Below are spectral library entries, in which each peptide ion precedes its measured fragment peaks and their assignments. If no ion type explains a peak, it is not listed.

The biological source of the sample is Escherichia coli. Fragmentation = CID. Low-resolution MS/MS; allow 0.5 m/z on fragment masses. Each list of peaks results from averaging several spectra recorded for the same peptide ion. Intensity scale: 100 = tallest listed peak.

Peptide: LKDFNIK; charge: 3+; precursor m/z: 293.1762
120.0 2 = imm F
129.0 8 = y1-18
147.0 4 = y1
260.1 21 = y2
287.4 66 = prec-18^3
301.1 12 = b5-17^2 or b5-18^2
318.6 4 = y5^2
374.3 25 = y3 or y6-17^2
382.8 100 = y6^2
504.2 3 = b4
Confidence: 99%

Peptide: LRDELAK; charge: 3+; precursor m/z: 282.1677
147.2 8 = y1
193.3 24 = b3^2
200.2 14 = y2-18
218.2 100 = y2
253.2 13 = b2-17
257.7 73 = b4^2
270.3 56 = b2
276.2 47 = prec-18^3
305.1 13 = b5-18^2
314.2 31 = b5^2 or y3-17
331.2 50 = y3
349.7 4 = b6^2
366.4 72 = y6^2
385.1 13 = b3
386.1 2 = b3 13C
460.2 4 = y4
514.2 55 = b4
515.3 14 = b4 13C
575.4 6 = y5
Confidence: 99%

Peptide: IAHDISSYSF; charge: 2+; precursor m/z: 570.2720
166.1 6 = y1
253.2 32 = y2
398.2 4 = y3-18
416.3 6 = y3
437.3 6 = b4
478.2 7 = y8^2
485.3 5 = y4-18
487.9 27 = b9^2
503.3 5 = y4
522.3 5 = a5
590.3 7 = y5
619.4 5 = b6-18
637.3 18 = b6
638.4 5 = b6 13C
706.4 7 = b7-18
707.5 4 = b7-18 13C
724.4 16 = b7
725.4 5 = b7 13C
869.4 22 = b8-18
870.4 8 = b8-18 13C
887.4 100 = b8
888.4 30 = b8 13C
956.4 11 = b9-18
957.6 4 = b9-18 13C
974.4 65 = b9
975.4 22 = b9 13C
Confidence: 99%